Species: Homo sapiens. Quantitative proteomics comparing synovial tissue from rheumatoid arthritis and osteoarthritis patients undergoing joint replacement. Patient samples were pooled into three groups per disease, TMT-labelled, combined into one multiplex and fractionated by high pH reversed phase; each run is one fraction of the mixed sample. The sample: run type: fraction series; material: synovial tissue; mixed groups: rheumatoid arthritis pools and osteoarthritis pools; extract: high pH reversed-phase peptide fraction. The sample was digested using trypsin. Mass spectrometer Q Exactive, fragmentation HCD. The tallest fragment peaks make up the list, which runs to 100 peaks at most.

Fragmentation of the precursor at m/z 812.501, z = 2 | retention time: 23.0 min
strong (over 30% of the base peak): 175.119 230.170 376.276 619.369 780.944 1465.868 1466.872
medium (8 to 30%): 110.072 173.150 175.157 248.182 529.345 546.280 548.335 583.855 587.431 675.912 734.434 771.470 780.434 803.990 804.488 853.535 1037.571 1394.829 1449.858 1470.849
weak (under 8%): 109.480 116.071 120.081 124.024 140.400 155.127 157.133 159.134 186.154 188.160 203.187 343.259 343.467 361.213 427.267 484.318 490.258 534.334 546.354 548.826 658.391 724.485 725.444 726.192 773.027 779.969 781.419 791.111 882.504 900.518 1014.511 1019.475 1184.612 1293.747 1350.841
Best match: [+229.1629]-K[+229.1629]HEIEAAIVR
ID confidence: 0.99
Modifications: a TMT 6/10/11-plex tag on the N-terminus and a TMT 6/10/11-plex tag on K1
Calculated mass: 1622.9874 Da
Matched intensity: 49%
Bonds covered: 9 of 9
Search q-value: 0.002
Protein: Cullin-3 (CUL3, Q13618)
Position in protein: 700-709
Taxon: Homo sapiens
Order not shown by the fragments: none
Matched peaks:
230.170	intact tag
175.119	y1
619.369	b7++
675.912	b8++
529.345	y5
583.855	b6++
587.431	b1
1037.571	y9
110.072	imm(H)
804.488	precursor-NH3++ 13C
1449.858	b9
853.535	b3
803.990	precursor-NH3++
548.335	b5++
771.470	y7
725.444	b9++
900.518	y8
724.485	b2
658.391	y6
882.504	y8-H2O
1350.841	b8